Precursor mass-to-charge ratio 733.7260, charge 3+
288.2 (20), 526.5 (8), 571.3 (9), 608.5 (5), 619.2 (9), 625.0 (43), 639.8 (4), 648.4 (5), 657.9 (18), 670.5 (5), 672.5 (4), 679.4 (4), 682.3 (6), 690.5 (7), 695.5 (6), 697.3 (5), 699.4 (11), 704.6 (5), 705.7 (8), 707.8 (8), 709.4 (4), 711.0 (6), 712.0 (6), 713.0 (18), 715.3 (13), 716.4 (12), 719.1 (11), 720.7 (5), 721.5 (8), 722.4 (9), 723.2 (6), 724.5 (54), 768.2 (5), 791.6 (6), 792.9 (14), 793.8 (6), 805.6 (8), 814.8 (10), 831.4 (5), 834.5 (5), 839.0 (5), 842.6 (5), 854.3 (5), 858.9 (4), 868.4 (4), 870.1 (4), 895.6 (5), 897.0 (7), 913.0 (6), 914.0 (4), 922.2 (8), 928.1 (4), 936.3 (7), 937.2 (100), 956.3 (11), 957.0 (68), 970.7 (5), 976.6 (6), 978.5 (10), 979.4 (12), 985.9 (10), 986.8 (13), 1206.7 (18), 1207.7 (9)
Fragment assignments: {"288.2": "y2", "571.3": "y5", "670.5": "y6", "970.7": "y9", "625.0": "y18^3+", "985.9": "y19^2+", "657.9": "y19^3+", "619.2": "b6", "831.4": "b8", "814.8": "b16^2+", "957.0": "b19^2+"}
Plausible peptides:
#1 DIVPGDIVEVAVGDKVPADIR with a sodium ion in place of a proton (+21.982 Da); the site is not settled [25%]
#2 DIVPGDIVEVAVGDKVPADLR with a sodium ion in place of a proton (+21.982 Da); the site is not settled [15%]
I/L variants: identical fragment masses.
Measured neutral mass: 2198.156 Da

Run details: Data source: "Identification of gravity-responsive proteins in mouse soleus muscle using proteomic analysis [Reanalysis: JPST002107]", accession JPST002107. Sample origin: Mus musculus. Proteomic study of mouse soleus muscle under altered gravity (spaceflight, hypergravity and hindlimb unloading) to find gravity-responsive proteins linked to muscle and bone loss. Muscles from male C57BL/6J mice were analysed against matched controls, and soluble and insoluble protein fractions appear to have been measured separately. The sample: strain: C57BL/6J; material: soleus muscle; treatment: hindlimb unloading. Peptides were produced with trypsin as the protease. Data acquired on LTQ Orbitrap Elite. Fragment masses are of low resolution, good to about 0.5 m/z.